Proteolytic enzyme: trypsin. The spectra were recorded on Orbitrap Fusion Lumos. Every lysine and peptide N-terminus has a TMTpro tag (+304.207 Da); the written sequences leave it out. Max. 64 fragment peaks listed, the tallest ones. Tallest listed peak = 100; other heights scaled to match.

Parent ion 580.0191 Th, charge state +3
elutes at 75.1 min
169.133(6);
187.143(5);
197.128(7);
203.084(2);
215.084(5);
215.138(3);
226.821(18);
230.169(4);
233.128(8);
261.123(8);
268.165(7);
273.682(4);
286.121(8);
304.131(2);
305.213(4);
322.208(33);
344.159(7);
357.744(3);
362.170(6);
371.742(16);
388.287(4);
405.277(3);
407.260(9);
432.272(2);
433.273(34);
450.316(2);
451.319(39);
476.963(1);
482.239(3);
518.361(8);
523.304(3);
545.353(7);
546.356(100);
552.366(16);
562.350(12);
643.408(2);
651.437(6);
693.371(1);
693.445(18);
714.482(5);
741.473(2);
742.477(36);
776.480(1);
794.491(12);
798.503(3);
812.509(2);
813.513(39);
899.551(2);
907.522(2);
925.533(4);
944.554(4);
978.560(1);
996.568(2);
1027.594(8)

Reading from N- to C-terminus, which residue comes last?
K, that is, lysine.

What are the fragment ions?
b2 at 546.356, y1 at 451.319, b5 at 813.513, b4 at 742.477, b1 at 433.273, y3 at 693.445, y4 at 794.491, y2-H2O at 562.350, AMT-H2O internal at 286.121, a2 at 518.361, b7-H2O at 1027.594, PVA internal at 268.165, PV internal at 197.128, PV-CO internal at 169.133, TL-CO internal at 187.143, a4 at 714.482, tag ion at 305.213, y5 at 925.533, b6 at 944.554, TL internal at 215.138, a1 at 405.277, AMT internal at 304.131, y5-H2O at 907.522, b3 at 643.408, y6 at 996.568, AM internal at 203.084, y4-H2O at 776.480, y6-H2O at 978.560

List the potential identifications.
QIPVAMTLEK, 99%

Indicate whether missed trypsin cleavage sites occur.
It has none.

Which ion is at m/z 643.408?
m/z 643.408 is identified as b3, representing the first 3 residues (QIP), charge 1+.

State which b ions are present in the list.
b1, b2, b3, b4, b5 and b6.